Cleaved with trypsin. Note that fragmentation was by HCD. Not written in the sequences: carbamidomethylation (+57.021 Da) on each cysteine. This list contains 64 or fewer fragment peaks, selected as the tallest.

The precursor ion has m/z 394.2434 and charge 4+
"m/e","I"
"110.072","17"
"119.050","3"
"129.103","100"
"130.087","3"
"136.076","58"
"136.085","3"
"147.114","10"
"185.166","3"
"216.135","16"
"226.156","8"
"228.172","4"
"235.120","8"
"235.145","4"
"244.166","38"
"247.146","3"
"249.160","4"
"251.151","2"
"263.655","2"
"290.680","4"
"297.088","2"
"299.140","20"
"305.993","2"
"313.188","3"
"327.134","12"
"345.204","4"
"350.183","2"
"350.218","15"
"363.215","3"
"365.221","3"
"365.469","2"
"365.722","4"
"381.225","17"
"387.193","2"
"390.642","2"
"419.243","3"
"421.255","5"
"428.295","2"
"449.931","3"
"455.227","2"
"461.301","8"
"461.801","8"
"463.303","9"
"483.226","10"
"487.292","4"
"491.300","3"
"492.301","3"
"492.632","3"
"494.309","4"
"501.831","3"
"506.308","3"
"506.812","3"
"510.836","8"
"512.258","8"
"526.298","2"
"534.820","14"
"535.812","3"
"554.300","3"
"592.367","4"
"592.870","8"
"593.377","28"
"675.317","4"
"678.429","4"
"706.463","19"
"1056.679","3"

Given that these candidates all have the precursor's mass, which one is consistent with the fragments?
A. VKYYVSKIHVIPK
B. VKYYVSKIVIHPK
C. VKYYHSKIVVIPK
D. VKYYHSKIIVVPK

B, VKYYVSKIVIHPK. How many b and y ions does each candidate match? 11 for A, 13 for B, 7 for C and 7 for D.

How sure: 99%
Explained peaks: 147.114 [y1] | 244.166 [y2] | 381.225 [y3] | 494.309 [y4] | 593.377 [y5] | 706.463 [y6] | 461.301 [y8(2+)] | 510.836 [y9(2+)] | 592.367 [y10(2+)] | 492.301 [y12(3+)] | 228.172 [b2] | 554.300 [b4] | 491.300 [b8(2+)] | 129.103 [y1-18] | 130.087 [y1-17] | 226.156 [y2-18] | 363.215 [y3-18] | 501.831 [y9-18(2+)] | 216.135 [int(SK)] | 235.120 [int(HP)] | 251.151 [int(IH)] | 299.140 [int(YY-28)] | 327.134 [int(YY)] | 350.218 [int(VIH)] | 455.227 [int(KYY)] | 463.303 [int(IVIH)] | 110.072 [Imm-H] | 136.076 [Imm-Y] | 461.801 [y8(2+)+i] | 492.632 [y12(3+)+i]